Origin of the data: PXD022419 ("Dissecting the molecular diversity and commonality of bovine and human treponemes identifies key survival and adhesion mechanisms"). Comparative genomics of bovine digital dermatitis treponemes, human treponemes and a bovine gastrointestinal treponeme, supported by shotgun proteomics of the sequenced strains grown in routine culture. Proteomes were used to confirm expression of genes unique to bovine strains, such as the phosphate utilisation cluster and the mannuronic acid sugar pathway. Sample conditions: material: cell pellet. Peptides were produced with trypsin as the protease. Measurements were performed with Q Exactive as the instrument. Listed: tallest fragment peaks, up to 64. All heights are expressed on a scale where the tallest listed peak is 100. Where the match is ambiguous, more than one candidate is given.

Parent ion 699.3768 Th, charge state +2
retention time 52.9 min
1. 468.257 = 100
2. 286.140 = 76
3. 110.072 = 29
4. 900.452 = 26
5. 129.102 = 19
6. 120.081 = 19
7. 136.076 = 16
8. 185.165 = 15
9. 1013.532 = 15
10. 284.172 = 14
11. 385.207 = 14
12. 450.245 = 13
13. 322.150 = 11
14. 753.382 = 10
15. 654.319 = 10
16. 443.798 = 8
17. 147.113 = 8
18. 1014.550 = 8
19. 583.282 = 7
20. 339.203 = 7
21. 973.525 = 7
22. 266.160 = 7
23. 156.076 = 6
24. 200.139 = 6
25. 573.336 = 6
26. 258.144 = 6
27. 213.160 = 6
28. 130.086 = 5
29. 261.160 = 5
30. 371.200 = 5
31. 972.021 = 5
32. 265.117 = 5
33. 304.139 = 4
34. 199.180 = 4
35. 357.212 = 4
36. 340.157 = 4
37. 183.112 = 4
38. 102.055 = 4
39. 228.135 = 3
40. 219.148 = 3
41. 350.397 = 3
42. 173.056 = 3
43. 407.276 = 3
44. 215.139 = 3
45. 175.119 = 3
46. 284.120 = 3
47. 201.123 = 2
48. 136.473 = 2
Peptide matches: {"GDLVLFVADPSHK": 0.99}
Modifications: none | Calculated mass: 1396.7351 Da | Precursor error: +2.8 ppm | Matched intensity: 79% | Backbone bonds with an ion: 11 of 12 | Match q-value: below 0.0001 | From protein: Aspartate--tRNA ligase (aspS, A0A0B7GXJ0) | Precursor neutral mass: 1396.739 Da
Assigned peaks: 468.257 = y4, 286.140 = b3, 110.072 = imm(H), 900.452 = y8, 129.102 = y1-H2O, 120.081 = imm(F), 185.165 = int. LV-CO, 1013.532 = y9, 284.172 = y2, 385.207 = b4, 450.245 = y4-H2O, 322.150 = int. PSH, 753.382 = y7, 654.319 = y6, 147.113 = y1, 583.282 = y5, 266.160 = y2-H2O, 258.144 = a3, 213.160 = int. LV, 130.086 = y1-NH3, 261.160 = int. LF, 371.200 = y3, 304.139 = int. PSH-H2O, 357.212 = a4, 173.056 = b2